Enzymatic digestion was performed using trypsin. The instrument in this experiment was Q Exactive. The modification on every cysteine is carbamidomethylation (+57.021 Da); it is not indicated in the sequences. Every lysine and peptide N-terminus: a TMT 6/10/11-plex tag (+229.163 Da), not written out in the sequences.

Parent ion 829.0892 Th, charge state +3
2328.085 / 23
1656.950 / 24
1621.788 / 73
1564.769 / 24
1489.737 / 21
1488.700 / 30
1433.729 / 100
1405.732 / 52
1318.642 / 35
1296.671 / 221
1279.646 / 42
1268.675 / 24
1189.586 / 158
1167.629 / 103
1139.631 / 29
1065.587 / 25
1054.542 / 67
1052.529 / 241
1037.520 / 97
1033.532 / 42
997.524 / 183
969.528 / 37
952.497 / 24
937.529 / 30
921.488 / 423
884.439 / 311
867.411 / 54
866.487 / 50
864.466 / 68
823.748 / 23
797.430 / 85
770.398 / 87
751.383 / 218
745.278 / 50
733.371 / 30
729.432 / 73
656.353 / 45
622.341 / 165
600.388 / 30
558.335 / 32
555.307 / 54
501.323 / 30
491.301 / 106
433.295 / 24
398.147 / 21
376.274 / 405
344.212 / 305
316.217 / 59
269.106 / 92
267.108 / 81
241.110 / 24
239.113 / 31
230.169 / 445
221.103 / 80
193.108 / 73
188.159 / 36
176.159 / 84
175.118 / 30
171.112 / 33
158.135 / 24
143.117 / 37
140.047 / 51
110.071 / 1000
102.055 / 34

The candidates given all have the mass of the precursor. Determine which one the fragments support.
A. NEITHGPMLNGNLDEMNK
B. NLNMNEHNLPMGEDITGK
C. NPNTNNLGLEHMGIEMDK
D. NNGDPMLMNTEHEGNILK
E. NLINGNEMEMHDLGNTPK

NPNTNNLGLEHMGIEMDK (C). In terms of matched b and y ions, the counts are 2 for A, 3 for B, 20 for C, 2 for D and 3 for E.

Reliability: 99%
Annotation:
102.055 imm(E)
110.071 imm(H)
143.117 internal-LG-CO
171.112 internal-LG
230.169 whole tag
239.113 internal-EH-CO
241.110 internal-HM-CO
267.108 internal-EH
269.106 internal-HM
316.217 a1
344.212 b1
376.274 y1
398.147 internal-EHM
491.301 y2
555.307 b3
622.341 y3
656.353 b4
733.371 y4-H2O
751.383 y4
770.398 b5
864.466 y5
867.411 b6-NH3
884.439 b6
921.488 y6
969.528 a7
997.524 b7
1037.520 b8-NH3
1052.529 y7
1054.542 b8
1139.631 a9
1167.629 b9
1189.586 y8
1268.675 a10
1279.646 b10-NH3
1296.671 b10
1405.732 a11
1433.729 b11
1564.769 b12
1621.788 b13